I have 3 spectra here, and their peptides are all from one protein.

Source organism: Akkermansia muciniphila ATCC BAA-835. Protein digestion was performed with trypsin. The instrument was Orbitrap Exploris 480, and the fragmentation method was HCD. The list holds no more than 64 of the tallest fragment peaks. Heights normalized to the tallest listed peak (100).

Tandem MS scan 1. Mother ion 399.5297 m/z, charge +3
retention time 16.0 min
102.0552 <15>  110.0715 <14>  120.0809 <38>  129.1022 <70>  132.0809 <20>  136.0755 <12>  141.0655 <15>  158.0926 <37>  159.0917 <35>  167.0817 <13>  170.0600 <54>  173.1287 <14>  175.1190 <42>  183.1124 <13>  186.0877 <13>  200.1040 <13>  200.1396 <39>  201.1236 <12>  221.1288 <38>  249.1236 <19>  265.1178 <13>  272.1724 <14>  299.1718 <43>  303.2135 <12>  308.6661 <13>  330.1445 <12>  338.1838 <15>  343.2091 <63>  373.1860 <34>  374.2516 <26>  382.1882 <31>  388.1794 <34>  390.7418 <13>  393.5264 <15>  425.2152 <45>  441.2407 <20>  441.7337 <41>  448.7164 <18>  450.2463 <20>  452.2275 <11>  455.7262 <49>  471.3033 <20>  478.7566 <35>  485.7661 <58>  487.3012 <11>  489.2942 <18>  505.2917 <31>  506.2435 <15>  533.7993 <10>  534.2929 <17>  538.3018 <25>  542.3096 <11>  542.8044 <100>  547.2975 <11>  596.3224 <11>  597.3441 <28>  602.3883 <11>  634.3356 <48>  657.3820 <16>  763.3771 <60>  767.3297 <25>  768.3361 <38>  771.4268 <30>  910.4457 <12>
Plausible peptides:
1. NATFEEMAKR - high, 99%
Labelled peaks: 175.1190 = y1; 303.2135 = y2; 374.2516 = y3; 505.2917 = y4; 634.3356 = y5; 763.3771 = y6; 382.1882 = y6^2+; 910.4457 = y7; 455.7262 = y7^2+; 186.0877 = b2; 308.6661 = y5-H2O^2+; 373.1860 = y6-H2O^2+; 158.0926 = a2; 393.5264 = precursor-H2O^3+; 102.0552 = immonium E; 120.0809 = immonium F
Probable second peptide in the scan: NLAQNWKPAR, 3+, precursor 399.89. Ions: 299.1718 = b3; 343.2091 = y3; 471.3033 = y4; 657.3820 = y5; 771.4268 = y6

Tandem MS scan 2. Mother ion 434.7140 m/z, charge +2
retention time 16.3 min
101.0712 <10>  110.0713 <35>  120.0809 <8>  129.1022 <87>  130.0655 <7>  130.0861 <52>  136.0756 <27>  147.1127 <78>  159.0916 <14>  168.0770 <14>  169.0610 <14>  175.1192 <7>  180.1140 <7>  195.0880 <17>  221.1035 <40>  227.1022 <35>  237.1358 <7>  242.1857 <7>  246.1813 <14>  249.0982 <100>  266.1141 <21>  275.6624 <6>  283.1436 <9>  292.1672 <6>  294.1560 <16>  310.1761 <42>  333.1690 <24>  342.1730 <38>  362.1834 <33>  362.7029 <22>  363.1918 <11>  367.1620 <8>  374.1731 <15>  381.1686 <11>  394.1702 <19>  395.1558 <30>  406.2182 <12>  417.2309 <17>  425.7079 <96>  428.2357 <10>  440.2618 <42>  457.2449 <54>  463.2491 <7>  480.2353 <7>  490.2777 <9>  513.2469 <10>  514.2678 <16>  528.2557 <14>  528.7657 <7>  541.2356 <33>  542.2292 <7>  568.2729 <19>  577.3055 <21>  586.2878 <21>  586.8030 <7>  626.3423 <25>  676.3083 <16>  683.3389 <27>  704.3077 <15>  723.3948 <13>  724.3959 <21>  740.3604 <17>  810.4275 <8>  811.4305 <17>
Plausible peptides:
1. QGPEFYK - high, 99%
Labelled peaks: 147.1127 = y1; 310.1761 = y2; 457.2449 = y3; 586.2878 = y4; 683.3389 = y5; 342.1730 = y5^2+; 740.3604 = y6; 283.1436 = b3; 129.1022 = y1-H2O; 130.0861 = y1-NH3; 292.1672 = y2-H2O; 568.2729 = y4-H2O; 333.1690 = y5-H2O^2+; 168.0770 = b2-H2O; 169.0610 = b2-NH3; 266.1141 = b3-NH3; 394.1702 = b4-H2O; 395.1558 = b4-NH3; 541.2356 = b5-H2O; 542.2292 = b5-NH3; 704.3077 = b6-H2O; 101.0712 = a1; 425.7079 = precursor-H2O^2+; 227.1022 = PE internal; 374.1731 = PEF internal; 120.0809 = immonium F; 136.0756 = immonium Y

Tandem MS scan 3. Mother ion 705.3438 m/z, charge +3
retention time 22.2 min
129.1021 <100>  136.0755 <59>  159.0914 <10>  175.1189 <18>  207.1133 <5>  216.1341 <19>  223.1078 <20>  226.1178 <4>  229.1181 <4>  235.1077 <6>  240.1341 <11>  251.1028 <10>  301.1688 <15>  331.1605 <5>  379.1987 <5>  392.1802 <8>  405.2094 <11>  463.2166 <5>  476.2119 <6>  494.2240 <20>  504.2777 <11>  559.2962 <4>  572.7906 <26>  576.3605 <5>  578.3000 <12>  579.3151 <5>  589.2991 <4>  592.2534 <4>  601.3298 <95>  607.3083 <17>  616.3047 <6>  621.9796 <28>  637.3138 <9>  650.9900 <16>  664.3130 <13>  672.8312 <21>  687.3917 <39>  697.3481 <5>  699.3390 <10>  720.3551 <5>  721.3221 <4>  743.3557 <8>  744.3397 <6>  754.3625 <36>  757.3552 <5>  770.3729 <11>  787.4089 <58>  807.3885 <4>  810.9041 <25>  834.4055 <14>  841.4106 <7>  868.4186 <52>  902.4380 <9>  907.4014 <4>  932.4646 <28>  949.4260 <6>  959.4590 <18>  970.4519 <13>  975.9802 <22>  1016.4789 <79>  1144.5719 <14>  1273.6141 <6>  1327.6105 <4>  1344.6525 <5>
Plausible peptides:
1. YSKDLYAEKGGDWPVTER - high, 99%
Labelled peaks: 175.1189 = y1; 405.2094 = y3; 504.2777 = y4; 601.3298 = y5; 301.1688 = y5^2+; 787.4089 = y6; 902.4380 = y7; 959.4590 = y8; 1016.4789 = y9; 1144.5719 = y10; 572.7906 = y10^2+; 1273.6141 = y11; 637.3138 = y11^2+; 1344.6525 = y12; 672.8312 = y12^2+; 754.3625 = y13^2+; 810.9041 = y14^2+; 868.4186 = y15^2+; 932.4646 = y16^2+; 621.9796 = y16^3+; 975.9802 = y17^2+; 650.9900 = y17^3+; 251.1028 = b2; 379.1987 = b3; 494.2240 = b4; 607.3083 = b5; 770.3729 = b6; 841.4106 = b7; 970.4519 = b8; 1327.6105 = b12; 664.3130 = b12^2+; 757.3552 = b13^2+; 476.2119 = b4-H2O; 589.2991 = b5-H2O; 223.1078 = a2; 579.3151 = a5; 699.3390 = precursor-H2O^3+; 207.1133 = YA-CO internal; 216.1341 = SK internal; 229.1181 = DL internal; 235.1077 = YA internal; 331.1605 = SKD internal; 392.1802 = DLY internal; 463.2166 = DLYA internal; 136.0755 = immonium Y; 159.0914 = immonium W

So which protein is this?
PpiC-type peptidyl-prolyl cis-trans isomerase (Amuc_0289, B2UMS5).

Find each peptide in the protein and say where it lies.
QGPEFYK (117-123), NATFEEMAKR (275-284), YSKDLYAEKGGDWPVTER (285-302).

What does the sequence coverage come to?
They account for 35 of the protein's 384 residues (9%).